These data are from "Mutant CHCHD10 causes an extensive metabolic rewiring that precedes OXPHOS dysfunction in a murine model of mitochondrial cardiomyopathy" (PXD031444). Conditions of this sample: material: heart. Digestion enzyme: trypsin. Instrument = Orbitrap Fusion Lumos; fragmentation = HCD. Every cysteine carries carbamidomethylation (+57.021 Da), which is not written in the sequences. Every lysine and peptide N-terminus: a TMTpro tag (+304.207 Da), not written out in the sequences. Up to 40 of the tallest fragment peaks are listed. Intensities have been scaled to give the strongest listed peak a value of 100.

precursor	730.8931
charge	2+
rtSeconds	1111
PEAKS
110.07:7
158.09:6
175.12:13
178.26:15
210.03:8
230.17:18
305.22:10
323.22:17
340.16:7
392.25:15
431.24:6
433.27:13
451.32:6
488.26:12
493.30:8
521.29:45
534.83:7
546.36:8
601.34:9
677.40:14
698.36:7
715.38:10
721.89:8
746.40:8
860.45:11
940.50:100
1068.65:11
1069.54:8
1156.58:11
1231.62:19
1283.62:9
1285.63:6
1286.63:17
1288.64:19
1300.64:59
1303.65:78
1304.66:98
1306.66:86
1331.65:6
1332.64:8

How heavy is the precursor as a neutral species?
It is 1459.772 Da, since (m/z − 1.00728) × 2 gives that value.

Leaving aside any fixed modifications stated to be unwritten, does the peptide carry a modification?
None to report.

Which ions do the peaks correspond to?
158.09 is y1-NH3, 175.12 is y1, 305.22 is tag ion, 340.16 is int PQN, 392.25 is b1, 431.24 is y5, 488.26 is y6, 493.30 is a2, 521.29 is b2, 601.34 is y7, 698.36 is y8-NH3, 715.38 is y8, 721.89 is p-H2O++, 746.40 is b4, 860.45 is b5, 940.50 is y10, 1069.54 is y11

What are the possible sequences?
SEPQNLGGAAGR (0.99)

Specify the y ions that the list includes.
y1, y5, y6, y7, y8, y10 and y11.

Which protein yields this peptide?
Ras-related protein Rab-5B (Rab5b, P61021), residues 184 to 195.

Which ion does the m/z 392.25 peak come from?
The peak at m/z 392.25 is the ion b1, which here means the first residue (S), charge 1+.

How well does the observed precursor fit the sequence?
The m/z should be 730.8925 in theory, so the error is +0.9 ppm.